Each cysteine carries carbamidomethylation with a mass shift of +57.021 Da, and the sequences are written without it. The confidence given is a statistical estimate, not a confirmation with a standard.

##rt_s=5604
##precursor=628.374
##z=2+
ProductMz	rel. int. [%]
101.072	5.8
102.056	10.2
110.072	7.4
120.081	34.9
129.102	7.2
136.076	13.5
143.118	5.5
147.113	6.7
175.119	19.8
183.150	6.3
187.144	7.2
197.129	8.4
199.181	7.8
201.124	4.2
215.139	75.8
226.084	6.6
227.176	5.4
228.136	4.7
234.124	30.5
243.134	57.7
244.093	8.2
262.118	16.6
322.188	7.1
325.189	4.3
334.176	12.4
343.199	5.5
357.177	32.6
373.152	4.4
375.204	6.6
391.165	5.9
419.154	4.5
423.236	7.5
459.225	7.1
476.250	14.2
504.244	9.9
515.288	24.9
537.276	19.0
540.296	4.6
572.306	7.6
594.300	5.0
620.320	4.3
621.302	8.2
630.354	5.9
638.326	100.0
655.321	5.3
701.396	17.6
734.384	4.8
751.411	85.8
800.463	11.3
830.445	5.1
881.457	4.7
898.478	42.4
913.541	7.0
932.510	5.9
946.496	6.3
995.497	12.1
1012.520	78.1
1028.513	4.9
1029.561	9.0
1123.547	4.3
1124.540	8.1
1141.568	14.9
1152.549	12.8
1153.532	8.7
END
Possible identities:
1. LTQLVGELVGAR [likely]
What each peak is: 215.139 = b2, 175.119 = y1, 701.396 = y7, 800.463 = y8, 102.056 = immonium E, 197.129 = b2-H2O, 187.144 = a2, 913.541 = y9, 101.072 = immonium Q, 343.199 = b3, 325.189 = b3-H2O

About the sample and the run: The peptides come from proteins digested with trypsin. Fragmentation was carried out by HCD.